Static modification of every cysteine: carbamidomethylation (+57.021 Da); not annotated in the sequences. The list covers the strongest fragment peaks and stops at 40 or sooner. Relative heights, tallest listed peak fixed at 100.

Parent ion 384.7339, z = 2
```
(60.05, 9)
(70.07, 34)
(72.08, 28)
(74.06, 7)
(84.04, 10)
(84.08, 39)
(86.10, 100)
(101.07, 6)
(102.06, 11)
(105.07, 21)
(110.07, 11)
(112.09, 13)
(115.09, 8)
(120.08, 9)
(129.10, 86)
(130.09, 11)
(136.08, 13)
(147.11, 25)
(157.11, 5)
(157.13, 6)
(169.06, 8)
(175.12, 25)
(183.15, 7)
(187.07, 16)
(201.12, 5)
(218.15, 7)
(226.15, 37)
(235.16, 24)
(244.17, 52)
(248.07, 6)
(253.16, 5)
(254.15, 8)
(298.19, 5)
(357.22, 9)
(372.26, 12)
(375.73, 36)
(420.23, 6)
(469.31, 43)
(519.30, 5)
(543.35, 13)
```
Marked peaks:
mz,ion
70.07,immonium P
84.04,immonium E-H2O
84.08,immonium K-NH3
86.10,immonium L/I
102.06,a1
129.10,y1-H2O
130.09,y1-NH3
147.11,y1
169.06,b2-H2O
187.07,b2
226.15,y2-H2O
235.16,y4++
244.17,y2
254.15,b5-H2O++
372.26,y3
375.73,p-H2O++
469.31,y4
Rank 1: EGLPKPK (0.99)
PTMs: none
Chemical formula: C35H61N9O10
Calculated monoisotopic mass: 767.4541 Da
Backbone bonds with an ion: 5 of 6
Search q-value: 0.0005
Taxon: Nasonia vitripennis
Neutral mass: 767.453 Da

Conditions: The sample analysed here came from Nasonia vitripennis. Proteolytic enzyme: trypsin. The instrument used was Q Exactive HF.